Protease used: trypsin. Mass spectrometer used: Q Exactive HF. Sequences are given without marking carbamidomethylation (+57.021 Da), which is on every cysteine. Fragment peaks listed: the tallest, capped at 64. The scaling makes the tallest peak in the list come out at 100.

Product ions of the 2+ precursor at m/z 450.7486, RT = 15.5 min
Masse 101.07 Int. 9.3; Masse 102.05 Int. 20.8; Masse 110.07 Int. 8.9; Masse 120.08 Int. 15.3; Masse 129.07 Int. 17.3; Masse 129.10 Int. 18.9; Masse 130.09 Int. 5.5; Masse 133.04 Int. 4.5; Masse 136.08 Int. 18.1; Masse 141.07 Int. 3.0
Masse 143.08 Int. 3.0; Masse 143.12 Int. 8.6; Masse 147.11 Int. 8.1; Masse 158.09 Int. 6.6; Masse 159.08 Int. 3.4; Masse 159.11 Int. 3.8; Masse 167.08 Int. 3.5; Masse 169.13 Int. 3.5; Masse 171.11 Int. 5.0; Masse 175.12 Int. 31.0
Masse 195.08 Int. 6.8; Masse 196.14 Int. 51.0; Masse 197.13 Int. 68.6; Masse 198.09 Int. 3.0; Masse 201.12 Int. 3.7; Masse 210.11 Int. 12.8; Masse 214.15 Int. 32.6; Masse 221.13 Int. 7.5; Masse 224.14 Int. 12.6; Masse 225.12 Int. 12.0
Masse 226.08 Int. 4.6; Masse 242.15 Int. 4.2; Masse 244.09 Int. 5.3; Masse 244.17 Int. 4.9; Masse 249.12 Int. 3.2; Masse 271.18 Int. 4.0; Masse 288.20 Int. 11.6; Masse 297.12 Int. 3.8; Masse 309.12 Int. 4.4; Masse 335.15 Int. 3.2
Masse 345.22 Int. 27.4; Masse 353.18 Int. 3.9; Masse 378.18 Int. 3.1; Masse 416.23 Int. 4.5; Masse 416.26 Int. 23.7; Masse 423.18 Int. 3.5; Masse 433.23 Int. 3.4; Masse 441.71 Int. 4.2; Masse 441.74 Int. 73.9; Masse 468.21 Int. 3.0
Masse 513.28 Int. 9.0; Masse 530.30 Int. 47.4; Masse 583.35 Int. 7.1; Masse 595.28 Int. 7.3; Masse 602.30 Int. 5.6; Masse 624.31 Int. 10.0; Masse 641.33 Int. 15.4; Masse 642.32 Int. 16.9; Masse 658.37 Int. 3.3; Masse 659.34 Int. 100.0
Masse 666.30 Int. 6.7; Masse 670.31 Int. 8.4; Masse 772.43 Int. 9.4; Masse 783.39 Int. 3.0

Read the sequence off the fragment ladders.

For precursor m/z 450.7486 and charge 2+: neutral mass 899.483 Da.

y ions: C-terminus first, starting mass water plus a proton (19.018):
y1 175.12: +156.10 = R
y2 288.20: +113.08 = L/I
y3 345.22: +57.02 = G
y4 416.26: +71.04 = A
y5 530.30: +114.04 = N
y6 659.34: +129.04 = E
y7 772.43: +113.09 = L/I
From the last y ion to the whole peptide (MH+): 128.06 = Q

The sequence assigned to this spectrum is QIENAGLR, and its computed mass is 899.482 Da. Note that the steps do not separate L from I.

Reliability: almost certain
Peak annotations:
ion	m/z
a1+	101.07
E immonium	102.05
int AG	129.07
int GL-CO	143.12
y1-NH3+	158.09
int GL	171.11
y1+	175.12
a2+	214.15
b2-H2O+	224.14
b2-NH3+	225.12
int EN-H2O	226.08
b2+	242.15
int EN	244.09
y2-NH3+	271.18
y2+	288.20
y3+	345.22
b3-H2O+	353.18
y4+	416.26
p-H2O++	441.74
b4-NH3+	468.21
y5-NH3+	513.28
y5+	530.30
b6-H2O+	595.28
y6-H2O+	641.33
y6-NH3+	642.32
y6+	659.34
y7+	772.43